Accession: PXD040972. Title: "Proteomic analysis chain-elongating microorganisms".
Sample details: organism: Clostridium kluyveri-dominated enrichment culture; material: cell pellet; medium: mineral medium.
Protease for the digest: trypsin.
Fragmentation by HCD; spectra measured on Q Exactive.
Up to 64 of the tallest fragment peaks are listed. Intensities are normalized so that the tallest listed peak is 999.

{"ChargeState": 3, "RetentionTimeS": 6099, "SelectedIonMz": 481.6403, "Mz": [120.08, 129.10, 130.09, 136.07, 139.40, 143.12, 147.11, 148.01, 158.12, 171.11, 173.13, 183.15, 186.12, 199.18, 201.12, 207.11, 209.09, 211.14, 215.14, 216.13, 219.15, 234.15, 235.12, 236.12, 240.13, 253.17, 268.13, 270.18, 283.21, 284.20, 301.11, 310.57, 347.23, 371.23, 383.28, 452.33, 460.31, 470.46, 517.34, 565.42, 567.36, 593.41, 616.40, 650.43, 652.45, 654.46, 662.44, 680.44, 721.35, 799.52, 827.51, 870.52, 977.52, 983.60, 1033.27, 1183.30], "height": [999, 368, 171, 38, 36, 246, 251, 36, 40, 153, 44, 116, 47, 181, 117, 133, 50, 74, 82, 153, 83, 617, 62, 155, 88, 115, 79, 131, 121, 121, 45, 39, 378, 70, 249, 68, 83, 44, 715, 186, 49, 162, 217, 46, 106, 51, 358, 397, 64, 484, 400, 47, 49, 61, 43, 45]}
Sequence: LLRPISFVGILSK, probability 99%
Modifications: none
Bonds covered: 9 of 12
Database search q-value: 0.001
Measured neutral mass: 1441.899 Da
Stretches of unproven order: L1-R3, P4-I5
Fragment ions: 120.08 (immonium F), 129.10 (y1-H2O), 130.09 (y1-NH3), 143.12 (internal GI-CO), 147.11 (y1), 171.11 (internal GI), 173.13 (internal IS-CO), 183.15 (internal PI-CO), 199.18 (a2), 201.12 (internal IS), 211.14 (internal PI), 216.13 (y2-H2O), 234.15 (y2), 270.18 (internal VGI), 284.20 (internal GIL), 347.23 (y3), 371.23 (internal GILS), 383.28 (b3), 460.31 (y4), 517.34 (y5), 565.42 (a5), 593.41 (b5), 616.40 (y6), 652.45 (a6), 662.44 (b6-H2O), 680.44 (b6), 799.52 (a7), 827.51 (b7), 983.60 (b9)